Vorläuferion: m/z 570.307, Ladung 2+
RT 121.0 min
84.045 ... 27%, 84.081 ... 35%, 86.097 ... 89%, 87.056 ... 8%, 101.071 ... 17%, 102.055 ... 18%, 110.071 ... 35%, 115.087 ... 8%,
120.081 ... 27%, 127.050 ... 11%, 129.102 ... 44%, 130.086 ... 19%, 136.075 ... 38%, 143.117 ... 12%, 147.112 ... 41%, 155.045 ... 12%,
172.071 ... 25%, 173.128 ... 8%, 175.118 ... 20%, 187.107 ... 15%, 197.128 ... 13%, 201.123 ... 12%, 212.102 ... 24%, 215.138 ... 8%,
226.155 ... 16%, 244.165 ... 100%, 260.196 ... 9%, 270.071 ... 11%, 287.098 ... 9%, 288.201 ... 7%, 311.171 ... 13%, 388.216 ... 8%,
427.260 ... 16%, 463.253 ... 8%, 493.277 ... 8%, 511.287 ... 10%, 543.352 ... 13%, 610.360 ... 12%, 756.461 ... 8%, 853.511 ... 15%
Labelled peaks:
84.081  K-NH3 immonium
86.097  L/I immonium
87.056  N immonium
129.102  y1-H2O
130.086  y1-NH3
147.112  y1
155.045  b2-NH3
172.071  b2
173.128  internal SI-CO
187.107  internal VS
197.128  internal VP
201.123  internal SI
212.102  internal PN
226.155  y2-H2O
244.165  y2
270.071  b3-NH3
287.098  b3
311.171  internal PNV
427.260  y8²⁺
511.287  internal PNVSI
543.352  y5
756.461  y7
853.511  y8
Interpretation: GNDPNVSIVPK (prob. 0.65) / GNDPNVSLVPK (prob. 0.30)
These differ only by I and L, which have the same mass.
Observed mass: 1138.599 Da

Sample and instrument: In terms of species, the sample is from Danio rerio. Sample conditions: material: whole brain homogenate. Proteins were digested with trypsin. The measurements were made on Q Exactive.